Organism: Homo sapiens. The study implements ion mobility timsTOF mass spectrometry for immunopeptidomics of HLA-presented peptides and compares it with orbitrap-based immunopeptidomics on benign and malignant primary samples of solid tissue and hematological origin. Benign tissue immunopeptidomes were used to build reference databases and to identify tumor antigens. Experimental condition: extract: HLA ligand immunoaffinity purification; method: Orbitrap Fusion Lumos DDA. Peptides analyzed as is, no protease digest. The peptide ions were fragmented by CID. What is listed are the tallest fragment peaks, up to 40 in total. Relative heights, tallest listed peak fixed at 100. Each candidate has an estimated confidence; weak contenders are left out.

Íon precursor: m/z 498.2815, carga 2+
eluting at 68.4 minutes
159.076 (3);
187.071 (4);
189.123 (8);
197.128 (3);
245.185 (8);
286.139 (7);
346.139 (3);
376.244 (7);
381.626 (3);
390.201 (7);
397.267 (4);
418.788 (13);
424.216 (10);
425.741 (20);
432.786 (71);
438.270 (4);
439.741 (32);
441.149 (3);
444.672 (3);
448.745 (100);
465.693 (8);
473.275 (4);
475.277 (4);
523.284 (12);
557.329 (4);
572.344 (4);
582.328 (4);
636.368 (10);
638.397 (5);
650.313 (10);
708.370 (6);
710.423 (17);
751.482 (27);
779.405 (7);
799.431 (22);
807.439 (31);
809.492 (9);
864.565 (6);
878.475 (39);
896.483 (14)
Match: DAVKFFVAV (99%)
Elemental formula: C49H74N10O12
Calculated mass: 994.5488 Da
Cleavages seen: 6 of 8
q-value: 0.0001
Measured neutral mass: 994.548 Da
Order not shown by the fragments: D1-A2
Assignments: {"159.076": "a2", "187.071": "b2", "189.123": "y2", "286.139": "b3", "439.741": "b8++", "582.328": "y5", "708.370": "b6", "710.423": "y6", "807.439": "b7", "809.492": "y7", "878.475": "b8"}